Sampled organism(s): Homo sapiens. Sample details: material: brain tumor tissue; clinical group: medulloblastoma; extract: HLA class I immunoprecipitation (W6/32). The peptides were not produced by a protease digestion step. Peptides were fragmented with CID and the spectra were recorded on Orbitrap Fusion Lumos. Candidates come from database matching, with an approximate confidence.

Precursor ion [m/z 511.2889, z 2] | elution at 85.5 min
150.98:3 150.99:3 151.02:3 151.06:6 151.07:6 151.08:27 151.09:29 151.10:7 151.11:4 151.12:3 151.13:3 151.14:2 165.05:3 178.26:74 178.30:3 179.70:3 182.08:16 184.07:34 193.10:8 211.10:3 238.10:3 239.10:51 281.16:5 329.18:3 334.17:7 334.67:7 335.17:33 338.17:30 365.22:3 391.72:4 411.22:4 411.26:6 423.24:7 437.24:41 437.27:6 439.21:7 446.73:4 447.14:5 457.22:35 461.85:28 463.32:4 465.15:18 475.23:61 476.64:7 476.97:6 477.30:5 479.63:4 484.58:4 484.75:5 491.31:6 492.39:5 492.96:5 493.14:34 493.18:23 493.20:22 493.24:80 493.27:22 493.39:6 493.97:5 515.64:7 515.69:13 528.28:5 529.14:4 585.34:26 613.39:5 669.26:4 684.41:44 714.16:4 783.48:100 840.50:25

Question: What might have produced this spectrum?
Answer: IPNLFVVGY
Conf.: very high, 99%
Also possible: none

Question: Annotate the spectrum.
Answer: 182.08 y1; 239.10 y2; 338.17 y3; 437.24 y4; 585.34 b5; 684.41 b6; 783.48 b7; 840.50 b8